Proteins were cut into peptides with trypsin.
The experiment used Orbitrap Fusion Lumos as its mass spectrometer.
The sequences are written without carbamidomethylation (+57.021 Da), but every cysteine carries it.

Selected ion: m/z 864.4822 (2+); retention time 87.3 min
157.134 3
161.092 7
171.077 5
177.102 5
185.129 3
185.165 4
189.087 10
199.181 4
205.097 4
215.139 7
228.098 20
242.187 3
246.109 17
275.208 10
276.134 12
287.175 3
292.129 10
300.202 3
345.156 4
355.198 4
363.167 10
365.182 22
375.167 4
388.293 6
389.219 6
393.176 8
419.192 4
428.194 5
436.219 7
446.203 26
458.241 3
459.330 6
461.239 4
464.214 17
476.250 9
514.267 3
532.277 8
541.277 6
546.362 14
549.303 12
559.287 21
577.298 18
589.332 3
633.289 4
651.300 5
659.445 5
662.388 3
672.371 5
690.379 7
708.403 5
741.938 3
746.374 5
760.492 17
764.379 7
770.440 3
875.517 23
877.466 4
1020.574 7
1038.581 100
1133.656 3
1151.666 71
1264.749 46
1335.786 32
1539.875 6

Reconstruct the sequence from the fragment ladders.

The neutral mass is 1726.950 Da for the 2+ precursor at m/z 864.4822.

From the C-terminus, the y series, with water plus one proton (19.018) as its origin:
y2 275.208: +256.190 = possibly K + K
y3 388.293: +113.085 = L/I
y4 459.330: +71.037 = A
y5 546.362: +87.032 = S
y6 659.445: +113.083 = L/I
y7 760.492: +101.047 = T
y8 875.517: +115.025 = D
y9 1038.581: +163.064 = Y
y10 1151.666: +113.085 = L/I
y11 1264.749: +113.083 = L/I
y12 1335.786: +71.037 = A
y14 1539.875: +204.089 = a gap that could be F + G
Intact peptide (MH+) less the final y ion: 188.08 = a gap that could be S + T

b-ion series, N-terminus onward, starting at 1.007 (a proton):
b2 189.087: +188.080 = a gap that could be G + M, or S + T
b3 246.109: +57.022 = G
b4 393.176: +147.067 = F
b5 464.214: +71.038 = A
b6 577.298: +113.084 = L/I
b7 690.379: +113.081 = L/I

These steps get as far as [188.080 Da]GFALLYDTLSAL[256.190 Da], leaving the gaps open. Leu and Ile weigh the same, so both are written L.

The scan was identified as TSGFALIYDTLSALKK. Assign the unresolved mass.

- TS: calculated 188.080, observed 188.080
- KK: calculated 256.190, observed 256.190
Total: 1726.951 Da calculated, 1726.950 Da from the precursor.

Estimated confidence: 99%
Ions assigned: 157.134 = int. AL-CO, 161.092 = a2, 171.077 = b2-H2O, 177.102 = int. GF-CO, 185.129 = int. AL, 189.087 = b2, 205.097 = int. GF, 215.139 = int. TL, 228.098 = b3-H2O, 242.187 = int. LK, 246.109 = b3, 275.208 = y2, 276.134 = int. GFA, 292.129 = int. SGF, 363.167 = int. SGFA, 365.182 = a4, 375.167 = b4-H2O, 388.293 = y3, 389.219 = int. GFAL, 393.176 = b4, 436.219 = a5, 446.203 = b5-H2O, 459.330 = y4, 464.214 = b5, 546.362 = y5, 549.303 = a6, 559.287 = b6-H2O, 577.298 = b6, 659.445 = y6, 662.388 = a7, 672.371 = b7-H2O, 690.379 = b7, 741.938 = y13 2+, 760.492 = y7, 770.440 = y14 2+, 875.517 = y8, 1020.574 = y9-H2O, 1038.581 = y9, 1133.656 = y10-H2O, 1151.666 = y10, 1264.749 = y11, 1335.786 = y12, 1539.875 = y14